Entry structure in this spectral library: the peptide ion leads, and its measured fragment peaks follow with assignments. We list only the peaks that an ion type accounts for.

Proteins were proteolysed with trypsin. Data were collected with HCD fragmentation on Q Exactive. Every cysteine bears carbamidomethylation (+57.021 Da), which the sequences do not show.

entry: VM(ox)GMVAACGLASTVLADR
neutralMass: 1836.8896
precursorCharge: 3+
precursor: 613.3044
mz_values: [133.043, 175.119, 218.060, 247.110, 361.184, 474.267, 534.246, 573.336, 605.278, 674.383, 676.313, 761.417, 829.366, 832.452, 893.367, 945.538, 1002.554]
intensity_values: [28, 48, 9, 7, 16, 41, 18, 39, 34, 32, 19, 100, 12, 89, 42, 8, 18]
assignment: ["imm. C(cam)", "y1", "internal CG", "b2", "y3", "y4", "b5", "y5", "b6", "y6", "b7", "y7", "b9-CH4SO", "y8", "b9", "y9", "y10"]
Confidence: 0.90
Alternatives: VMGM(ox)VAACGLASTVLADR (prob. 0.10)

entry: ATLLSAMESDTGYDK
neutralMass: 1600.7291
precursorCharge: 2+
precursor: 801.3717
mz_values: [129.102, 173.092, 199.181, 227.176, 268.165, 286.176, 482.222, 583.273, 785.330, 914.370, 1045.404, 1116.455, 1203.484, 1316.563]
intensity_values: [8, 15, 10, 10, 74, 16, 10, 31, 29, 23, 36, 30, 100, 25]
assignment: ["y1-H2O", "b2", "internal LL-CO", "internal LL", "b3-H2O", "b3", "y4", "y5", "y7", "y8", "y9", "y10", "y11", "y12"]
Confidence: 0.99